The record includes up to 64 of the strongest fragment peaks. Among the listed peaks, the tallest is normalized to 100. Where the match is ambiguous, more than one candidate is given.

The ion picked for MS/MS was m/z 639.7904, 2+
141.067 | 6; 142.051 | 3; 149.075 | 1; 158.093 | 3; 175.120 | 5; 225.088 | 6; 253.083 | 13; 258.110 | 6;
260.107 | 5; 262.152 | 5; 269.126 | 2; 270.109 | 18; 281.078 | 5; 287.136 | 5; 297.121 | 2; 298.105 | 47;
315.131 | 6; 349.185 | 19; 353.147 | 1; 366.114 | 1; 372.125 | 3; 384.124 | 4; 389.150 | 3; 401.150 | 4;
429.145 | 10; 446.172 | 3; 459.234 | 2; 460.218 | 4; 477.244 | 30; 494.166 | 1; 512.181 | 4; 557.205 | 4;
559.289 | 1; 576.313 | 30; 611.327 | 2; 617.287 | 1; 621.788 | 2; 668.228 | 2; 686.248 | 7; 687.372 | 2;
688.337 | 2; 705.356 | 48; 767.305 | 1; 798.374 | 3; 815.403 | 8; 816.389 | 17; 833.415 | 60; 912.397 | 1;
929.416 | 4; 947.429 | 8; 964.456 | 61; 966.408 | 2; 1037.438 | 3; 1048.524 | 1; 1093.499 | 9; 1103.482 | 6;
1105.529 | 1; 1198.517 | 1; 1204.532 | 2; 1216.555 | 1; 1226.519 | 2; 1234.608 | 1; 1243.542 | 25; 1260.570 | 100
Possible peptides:
- [Carbamidomethyl]-QEMQEVQSSR [0.65]
- QE[Carbamidomethyl]MQEVQSSR [0.15]
Labelled peaks (first sequence): 964.46 [y8], 833.42 [y7], 705.36 [y6], 298.11 [b2-NH3], 576.31 [y5], 477.24 [y4], 349.19 [y3], 816.39 [y7-NH3], 429.15 [b3-NH3], 1093.50 [y9], 815.40 [y7-H2O], 947.43 [y8-NH3], 686.25 [b5-NH3], 315.13 [b2], 258.11 [internal QE], 287.14 [a2], 262.15 [y2], 260.11 [internal MQ], 175.12 [y1], 557.21 [b4-NH3], 460.22 [y4-NH3], 389.15 [internal EMQ], 446.17 [b3], 158.09 [a1], 297.12 [b2-H2O], 459.23 [y4-H2O], 559.29 [y5-NH3], 912.40 [b7-H2O]

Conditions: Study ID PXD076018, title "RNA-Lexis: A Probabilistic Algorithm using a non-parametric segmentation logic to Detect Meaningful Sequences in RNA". Biological source: Homo sapiens. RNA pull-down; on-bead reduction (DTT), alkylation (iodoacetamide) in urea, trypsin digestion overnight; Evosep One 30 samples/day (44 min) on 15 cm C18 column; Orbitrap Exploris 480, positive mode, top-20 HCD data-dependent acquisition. The peptides result from digestion with trypsin. Mass spectrometer: Orbitrap Exploris 480. Fragment peaks have been charge-reduced to 1+ wherever their charge could be determined.